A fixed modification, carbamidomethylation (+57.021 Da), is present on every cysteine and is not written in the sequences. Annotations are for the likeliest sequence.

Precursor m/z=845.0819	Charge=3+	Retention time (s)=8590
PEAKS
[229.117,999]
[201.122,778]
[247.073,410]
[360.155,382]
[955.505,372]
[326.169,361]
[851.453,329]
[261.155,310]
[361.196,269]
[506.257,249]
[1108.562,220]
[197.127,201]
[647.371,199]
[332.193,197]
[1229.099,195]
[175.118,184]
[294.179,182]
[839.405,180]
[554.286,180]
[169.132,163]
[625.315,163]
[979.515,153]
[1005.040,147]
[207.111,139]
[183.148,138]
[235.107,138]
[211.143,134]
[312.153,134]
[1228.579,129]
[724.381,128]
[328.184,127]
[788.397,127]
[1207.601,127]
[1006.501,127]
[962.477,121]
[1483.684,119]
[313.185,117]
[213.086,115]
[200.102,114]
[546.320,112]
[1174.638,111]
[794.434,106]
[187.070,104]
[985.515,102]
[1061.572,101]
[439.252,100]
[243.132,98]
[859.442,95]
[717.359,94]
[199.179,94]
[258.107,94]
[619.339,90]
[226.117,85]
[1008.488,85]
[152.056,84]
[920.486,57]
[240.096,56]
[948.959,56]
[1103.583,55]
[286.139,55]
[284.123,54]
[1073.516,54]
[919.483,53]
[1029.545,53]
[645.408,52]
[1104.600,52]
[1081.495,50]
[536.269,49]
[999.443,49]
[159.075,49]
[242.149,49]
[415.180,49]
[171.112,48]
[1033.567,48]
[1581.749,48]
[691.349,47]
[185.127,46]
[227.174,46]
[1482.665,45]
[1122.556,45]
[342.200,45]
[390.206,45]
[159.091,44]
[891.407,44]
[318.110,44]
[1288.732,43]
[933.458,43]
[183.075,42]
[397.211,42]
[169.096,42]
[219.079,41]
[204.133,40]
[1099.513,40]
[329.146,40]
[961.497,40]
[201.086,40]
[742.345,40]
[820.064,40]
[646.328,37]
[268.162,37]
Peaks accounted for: 229.117 (b2), 201.122 (a2), 326.169 (internal PLD), 851.453 (y9), 261.155 (y3), 1108.562 (y11), 647.371 (y7), 332.193 (y4), 839.405 (p-NH3^3), 625.315 (internal PLDLDA), 979.515 (y10), 328.184 (b3), 962.477 (y10-NH3), 546.320 (y6), 794.434 (y8), 439.252 (internal PLDL), 286.139 (internal DAV), 242.149 (internal LAG), 415.180 (internal DLDA), 1581.749 (y15), 1482.665 (y14), 342.200 (internal LDL), 204.133 (y2), 961.497 (y10-H2O)
Proposed sequence: DLVPLDLDAVDCVEQGFTTLAGGK (high)
Calculated monoisotopic mass: 2532.2418 Da; Error: -7.1 ppm; Intensity explained: 39%; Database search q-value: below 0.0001; Protein match: Ornithine cyclodeaminase/mu-crystallin family protein (eutC, Q5LUB3); Location: 28-51; Protein's organism: Ruegeria pomeroyi; Neutral mass: 2532.224 Da; Order taken from the database: D1-L2, P4-A9, D11-V13, T19-L20, G23-K24
Further peaks fit a co-eluting peptide: MDLIAQLEAEQIAALGKDIPDFK/3 at m/z 843.78, with 247.073 (b2), 294.179 (y2), 360.155 (b3), 506.257 (y4), 619.339 (y5), 919.483 (y8), 1174.638 (y11)

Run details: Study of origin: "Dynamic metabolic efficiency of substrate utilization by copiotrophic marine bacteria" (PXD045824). Species in the dataset: Alteromonas macleodii and Ruegeria pomeroyi DSS-3. Experimental condition: strain: DSS-3; material: cells; medium: glucose + acetate. The sample was digested using trypsin. Spectra from Orbitrap Fusion.